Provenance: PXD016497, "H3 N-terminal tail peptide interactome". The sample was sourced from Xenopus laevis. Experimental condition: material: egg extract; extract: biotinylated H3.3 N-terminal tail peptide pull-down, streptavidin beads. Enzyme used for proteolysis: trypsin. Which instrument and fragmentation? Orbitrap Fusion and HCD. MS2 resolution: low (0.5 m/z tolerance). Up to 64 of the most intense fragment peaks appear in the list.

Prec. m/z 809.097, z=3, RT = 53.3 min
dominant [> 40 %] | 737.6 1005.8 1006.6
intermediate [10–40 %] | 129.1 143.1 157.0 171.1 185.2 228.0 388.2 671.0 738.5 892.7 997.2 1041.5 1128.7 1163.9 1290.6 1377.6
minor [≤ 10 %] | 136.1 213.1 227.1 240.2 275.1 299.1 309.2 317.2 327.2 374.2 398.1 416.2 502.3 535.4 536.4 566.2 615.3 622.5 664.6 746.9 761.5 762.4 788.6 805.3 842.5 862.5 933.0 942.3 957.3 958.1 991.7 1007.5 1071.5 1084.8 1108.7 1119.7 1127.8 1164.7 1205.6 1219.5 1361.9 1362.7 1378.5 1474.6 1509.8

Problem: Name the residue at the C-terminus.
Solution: Lysine, symbol K.

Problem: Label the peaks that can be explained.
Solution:
mz,ion
275.1,y2
388.2,y3
535.4,y4
761.5,y6
862.5,y7
1205.6,y10
1361.9,y12
892.7,y15++
957.3,y16++
1005.8,y17++
671.0,y17+++
1041.5,y18++
1084.8,y19++
1163.9,y21++
171.1,b2
416.2,b5
129.1,y1-H2O
240.2,b3-H2O
327.2,b4-H2O
398.1,b5-H2O
143.1,a2
317.2,a4

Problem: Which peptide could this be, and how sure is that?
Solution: VASSAPEFQFGVTNKTPEFLKK
Probability: 0.99

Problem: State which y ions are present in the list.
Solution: y2, y3, y4, y6, y7, y10, y12, y15, y16, y17, y18, y19 and y21.

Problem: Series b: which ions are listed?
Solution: b2 and b5.

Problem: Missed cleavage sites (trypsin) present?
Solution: Total missed: 2 (after K15 and K21).

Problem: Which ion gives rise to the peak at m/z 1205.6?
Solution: You are looking at y10 at m/z 1205.6, which corresponds to the last 10 residues (TNKTPEFLKK), charge 1+.